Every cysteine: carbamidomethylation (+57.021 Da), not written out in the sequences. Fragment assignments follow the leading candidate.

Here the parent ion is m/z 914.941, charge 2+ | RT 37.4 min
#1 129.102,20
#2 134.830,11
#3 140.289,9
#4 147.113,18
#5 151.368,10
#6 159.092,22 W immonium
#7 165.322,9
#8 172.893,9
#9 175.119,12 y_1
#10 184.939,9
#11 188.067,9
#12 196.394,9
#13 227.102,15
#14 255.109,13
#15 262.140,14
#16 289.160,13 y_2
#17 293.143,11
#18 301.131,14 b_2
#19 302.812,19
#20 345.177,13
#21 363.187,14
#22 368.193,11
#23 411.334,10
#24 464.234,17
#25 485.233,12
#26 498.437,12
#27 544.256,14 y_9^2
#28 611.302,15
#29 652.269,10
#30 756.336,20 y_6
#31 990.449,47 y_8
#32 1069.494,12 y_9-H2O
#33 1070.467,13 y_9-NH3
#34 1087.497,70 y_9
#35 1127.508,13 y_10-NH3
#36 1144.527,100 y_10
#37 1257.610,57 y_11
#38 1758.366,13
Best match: WNGTILGPPHSNHENR
P(correct): 99%
Calculated monoisotopic mass: 1827.8765 Da
Source protein: Ubiquitin-conjugating enzyme variant MMS2 (MMS2, P53152)
Organism: Saccharomyces cerevisiae
Order taken from the database: W1-N2, G3-I5, P9-H10, S11-E14

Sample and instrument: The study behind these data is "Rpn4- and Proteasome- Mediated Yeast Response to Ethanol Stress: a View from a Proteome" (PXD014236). Organism of origin: Saccharomyces cerevisiae. The sample: medium: YPD. Digestion protease: trypsin. MS/MS acquired on Q Exactive HF.